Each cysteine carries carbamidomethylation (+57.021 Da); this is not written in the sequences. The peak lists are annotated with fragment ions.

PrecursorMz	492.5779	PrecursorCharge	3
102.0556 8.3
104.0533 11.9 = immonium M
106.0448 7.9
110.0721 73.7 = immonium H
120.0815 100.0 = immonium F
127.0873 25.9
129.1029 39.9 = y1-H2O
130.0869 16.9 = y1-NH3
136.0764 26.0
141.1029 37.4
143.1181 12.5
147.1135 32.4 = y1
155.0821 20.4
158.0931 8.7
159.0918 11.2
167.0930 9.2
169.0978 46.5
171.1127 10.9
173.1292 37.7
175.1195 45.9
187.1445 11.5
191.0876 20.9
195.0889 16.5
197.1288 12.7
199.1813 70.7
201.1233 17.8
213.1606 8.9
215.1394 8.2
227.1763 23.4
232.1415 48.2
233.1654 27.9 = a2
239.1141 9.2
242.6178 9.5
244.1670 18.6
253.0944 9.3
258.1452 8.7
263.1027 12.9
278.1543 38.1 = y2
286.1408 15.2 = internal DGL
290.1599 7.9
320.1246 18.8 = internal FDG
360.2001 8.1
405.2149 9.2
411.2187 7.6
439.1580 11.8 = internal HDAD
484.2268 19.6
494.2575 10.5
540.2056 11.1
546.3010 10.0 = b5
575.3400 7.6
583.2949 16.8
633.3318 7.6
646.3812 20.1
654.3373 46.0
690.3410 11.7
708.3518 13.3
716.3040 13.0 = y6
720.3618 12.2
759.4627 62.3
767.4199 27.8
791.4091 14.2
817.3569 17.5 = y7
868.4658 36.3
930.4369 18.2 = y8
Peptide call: IFDGLLTHDADMK [90%]
Elemental formula: C65H102N16O21S
Calculated mass: 1474.7126 Da
Precursor mass error: -0.5 ppm

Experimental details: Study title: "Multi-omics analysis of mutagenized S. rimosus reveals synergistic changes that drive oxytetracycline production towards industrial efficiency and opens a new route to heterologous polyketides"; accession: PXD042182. This one is from Streptomyces rimosus subsp. rimosus. Sample details: material: cells. Proteins were digested with trypsin. The measurements were made on Q Exactive HF. Processing: isotope clusters collapsed and converted to charge 1; other peaks left as measured.